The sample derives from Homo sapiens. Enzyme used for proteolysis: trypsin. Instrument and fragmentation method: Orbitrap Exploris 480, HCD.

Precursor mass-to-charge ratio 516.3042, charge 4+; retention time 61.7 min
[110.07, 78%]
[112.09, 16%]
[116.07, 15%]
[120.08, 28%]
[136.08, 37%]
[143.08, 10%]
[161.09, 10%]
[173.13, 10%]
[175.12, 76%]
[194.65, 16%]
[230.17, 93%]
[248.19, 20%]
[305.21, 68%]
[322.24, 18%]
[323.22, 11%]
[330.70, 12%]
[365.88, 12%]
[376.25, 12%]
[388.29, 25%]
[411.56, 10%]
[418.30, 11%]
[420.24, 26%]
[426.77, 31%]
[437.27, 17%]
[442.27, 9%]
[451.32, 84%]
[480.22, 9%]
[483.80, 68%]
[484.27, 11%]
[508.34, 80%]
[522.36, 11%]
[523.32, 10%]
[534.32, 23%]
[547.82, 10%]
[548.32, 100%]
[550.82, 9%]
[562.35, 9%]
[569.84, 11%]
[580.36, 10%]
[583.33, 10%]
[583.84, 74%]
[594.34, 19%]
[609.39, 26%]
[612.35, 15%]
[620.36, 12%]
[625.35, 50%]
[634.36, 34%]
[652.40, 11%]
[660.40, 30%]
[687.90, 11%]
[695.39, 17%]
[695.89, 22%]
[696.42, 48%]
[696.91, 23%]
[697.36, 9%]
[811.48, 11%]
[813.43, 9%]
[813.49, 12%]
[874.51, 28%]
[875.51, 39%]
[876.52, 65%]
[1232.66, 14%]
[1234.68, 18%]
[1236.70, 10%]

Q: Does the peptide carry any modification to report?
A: Yes, record a TMTpro tag on the N-terminus, a TMTpro tag on K2 and a TMTpro tag on K11.

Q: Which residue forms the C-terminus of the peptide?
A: It is lysine (K).

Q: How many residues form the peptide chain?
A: 11 residues long.

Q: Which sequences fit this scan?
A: [+304.2071]-DK[+304.2071]NEATVSTGK[+304.2071]
Probability: 99%
Alternative assignments: none

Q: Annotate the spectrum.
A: b4++ = 548.32, y1 = 451.32, y2 = 508.34, b5++ = 583.84, b3++ = 483.80, tag ion = 305.21, b6-H2O++ = 625.35, y4 = 696.42, b6++ = 634.36, b2++ = 426.77, b1 = 420.24, y3 = 609.39

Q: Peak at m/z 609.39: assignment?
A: For m/z 609.39, the assignment is y3: the last 3 residues (TGK), charge 1+.

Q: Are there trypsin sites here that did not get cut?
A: 1 in total, after K2.

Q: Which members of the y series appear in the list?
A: y1, y2, y3 and y4.

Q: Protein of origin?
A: HBS1-like protein (HBS1L, Q9Y450), residues 130 to 140.